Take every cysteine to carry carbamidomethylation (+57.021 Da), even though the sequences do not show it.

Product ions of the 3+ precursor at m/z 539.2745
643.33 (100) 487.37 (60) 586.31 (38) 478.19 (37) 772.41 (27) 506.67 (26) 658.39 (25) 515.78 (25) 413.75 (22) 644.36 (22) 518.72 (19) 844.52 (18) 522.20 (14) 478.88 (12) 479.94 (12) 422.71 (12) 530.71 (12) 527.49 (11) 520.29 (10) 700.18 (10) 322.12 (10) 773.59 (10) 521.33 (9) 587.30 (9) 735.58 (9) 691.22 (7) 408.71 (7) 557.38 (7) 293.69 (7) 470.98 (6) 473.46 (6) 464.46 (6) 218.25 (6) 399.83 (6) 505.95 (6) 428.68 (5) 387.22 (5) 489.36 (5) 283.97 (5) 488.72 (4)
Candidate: RTEIGTWEGPEAAAK
Chance of being right: 99%
Molecular formula: C70H110N20O24; Theoretical neutral mass: 1614.8002 Da; Precursor mass error: +0.9 ppm; Intensity explained: 73%; Bonds covered: 9 of 14; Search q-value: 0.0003; From protein: Inorganic pyrophosphatase (ppa, A0A7V9Z377); Position in protein: 138-152; Protein's organism: Thermaerobacillus caldiproteolyticus; Precursor neutral mass: 1614.802 Da; Order not fixed by the main ion series: R1-E3, I4-G5, E11-A13
Interpreted peaks: y2 at 218.25 | y5 at 489.36 | y6 at 586.31 | y6++ at 293.69 | y7 at 643.33 | y7++ at 322.12 | y8 at 772.41 | y10++ at 530.71 | b3 at 387.22 | b5 at 557.38 | b6 at 658.39 | b7 at 844.52 | b7++ at 422.71 | b8++ at 487.37 | b9++ at 515.78 | b13++ at 700.18 | b14++ at 735.58 | b7-H2O++ at 413.75 | b8-H2O++ at 478.19 | y6 isotope at 587.30 | y7 isotope at 644.36 | y8 isotope at 773.59

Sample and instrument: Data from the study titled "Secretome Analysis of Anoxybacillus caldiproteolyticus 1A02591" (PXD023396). Taxon: Thermaerobacillus caldiproteolyticus. Sample details: strain: 1A02591; material: culture supernatant (secretome); medium: casein medium (0.3% casein, 0.2% yeast extract, artificial seawater, pH 7.5); time: 12 h growth at 55°C; extract: TCA/acetone precipitated proteins, trypsin digest; genome: JAEILW000000000. Digestion was done with trypsin. Mass spectrometer LTQ Orbitrap Elite, fragmentation CID. Expect fragment mass errors of up to 0.5 m/z.